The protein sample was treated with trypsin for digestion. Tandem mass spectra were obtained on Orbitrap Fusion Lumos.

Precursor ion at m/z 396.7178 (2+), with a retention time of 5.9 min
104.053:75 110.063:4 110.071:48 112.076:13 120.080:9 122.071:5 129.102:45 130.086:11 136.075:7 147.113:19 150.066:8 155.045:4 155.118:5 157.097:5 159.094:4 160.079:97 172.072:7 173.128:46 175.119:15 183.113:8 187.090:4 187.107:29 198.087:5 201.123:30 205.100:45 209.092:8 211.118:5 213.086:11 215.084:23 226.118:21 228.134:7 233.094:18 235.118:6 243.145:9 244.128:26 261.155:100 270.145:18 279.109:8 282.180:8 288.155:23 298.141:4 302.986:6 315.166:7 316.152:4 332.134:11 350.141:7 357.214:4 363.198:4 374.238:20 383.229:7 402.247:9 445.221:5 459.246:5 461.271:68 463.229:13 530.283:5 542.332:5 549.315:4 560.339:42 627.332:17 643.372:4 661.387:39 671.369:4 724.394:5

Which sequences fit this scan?
1) MTVSINK (confidence 0.99)

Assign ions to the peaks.
147.11	y1
261.16	y2
374.24	y3
461.27	y4
560.34	y5
661.39	y6
233.09	b2
129.10	y1-H2O
130.09	y1-NH3
243.15	y2-H2O
244.13	y2-NH3
357.21	y3-NH3
542.33	y5-H2O
643.37	y6-H2O
215.08	b2-H2O
205.10	a2
173.13	internal TV-CO
183.11	internal TV-H2O
187.11	internal VS
201.12	internal TV
228.13	internal IN
270.15	internal TVS-H2O
288.16	internal TVS
315.17	internal SIN
104.05	imm M

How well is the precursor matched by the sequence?
m/z calculated: 396.7178. Resulting error: -0.1 ppm.